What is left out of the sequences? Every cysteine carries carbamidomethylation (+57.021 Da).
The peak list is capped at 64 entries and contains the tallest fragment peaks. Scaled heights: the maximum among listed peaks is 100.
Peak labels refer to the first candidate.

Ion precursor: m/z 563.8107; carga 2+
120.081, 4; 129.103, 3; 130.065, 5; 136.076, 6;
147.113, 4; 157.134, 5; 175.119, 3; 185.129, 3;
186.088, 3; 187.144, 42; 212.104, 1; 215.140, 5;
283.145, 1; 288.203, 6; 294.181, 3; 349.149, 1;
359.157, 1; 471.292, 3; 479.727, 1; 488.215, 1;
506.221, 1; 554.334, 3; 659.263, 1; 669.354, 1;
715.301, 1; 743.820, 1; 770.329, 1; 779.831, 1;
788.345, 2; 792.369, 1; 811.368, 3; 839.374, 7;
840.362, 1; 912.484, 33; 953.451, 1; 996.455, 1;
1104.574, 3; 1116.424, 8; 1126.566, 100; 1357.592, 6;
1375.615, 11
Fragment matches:
- 147.113: y1
- 294.181: y2
- 554.334: y4
- 912.484: y8
- 215.140: b2
- 129.103: y1-H2O
- 187.144: a2
- 359.157: int. GSVD
- 120.081: Imm-F
Proposed sequence: TIGSVDFLFK, high, 99%
Molecular formula: C54H83N11O15 | Calculated monoisotopic mass: 1125.6070 Da | Mass error: -0.1 ppm | Measured neutral mass: 1125.607 Da

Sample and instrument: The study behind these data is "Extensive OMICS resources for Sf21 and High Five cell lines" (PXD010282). The study's record names Spodoptera frugiperda and Trichoplusia ni. Sample details: strain: High Five; material: cells; extract: tryptic peptides, high pH reversed-phase prefractionated; method: MaxQuant Andromeda peak list, HCD FTMS. Proteins were digested with trypsin. The peak lists were processed by MaxQuant, which moves fragments of known charge to their 1+ m/z.